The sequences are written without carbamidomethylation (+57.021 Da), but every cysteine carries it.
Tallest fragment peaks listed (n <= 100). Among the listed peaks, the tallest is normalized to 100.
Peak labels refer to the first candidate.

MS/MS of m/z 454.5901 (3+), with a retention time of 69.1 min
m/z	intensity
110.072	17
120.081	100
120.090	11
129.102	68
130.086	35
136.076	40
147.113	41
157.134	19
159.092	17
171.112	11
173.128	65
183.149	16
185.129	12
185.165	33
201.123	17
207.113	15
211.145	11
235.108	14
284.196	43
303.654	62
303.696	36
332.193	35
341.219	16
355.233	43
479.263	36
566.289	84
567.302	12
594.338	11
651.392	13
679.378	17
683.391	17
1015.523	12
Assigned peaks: 147.113 [y1 +K], 332.193 [y3 +GQ], 479.263 [y4 +F], 566.289 [y5 +S], 679.378 [y6 +L], 683.391 [b6], 129.102 [y1-H2O], 130.086 [y1-NH3], 594.338 [b5-H2O], 157.134 [internal AL-CO], 173.128 [internal IS-CO], 183.149 [internal PI-CO], 185.129 [internal AL], 201.123 [internal IS], 207.113 [internal SF-CO], 211.145 [internal PI], 235.108 [internal SF], 120.081 [imm F], 159.092 [imm W]
Matches: {"KWPISALSFGQK": 0.90}
Elemental formula: C65H100N16O16; Precursor error: -1.4 ppm; Intensity explained: 64%; Cleavages seen: 5 of 11; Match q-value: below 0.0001; Source protein: Putative ABC transporter ATP-binding protein SMU_1934c (sdcBA, Q93D97); Position in protein: 422-433; Taxon: Streptococcus mutans; Measured neutral mass: 1360.748 Da; Order not fixed by the main ion series: K1-A6, G10-Q11

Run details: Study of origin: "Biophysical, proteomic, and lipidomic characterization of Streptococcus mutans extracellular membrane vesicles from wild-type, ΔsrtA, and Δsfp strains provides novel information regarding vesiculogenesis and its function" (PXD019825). The biological source of the sample is Streptococcus mutans serotype C. Sample details: material: cytoplasmic membrane; medium: Terleckyj defined medium; genotype: wild type. The proteins underwent trypsin digestion. Spectra were acquired on Q Exactive HF.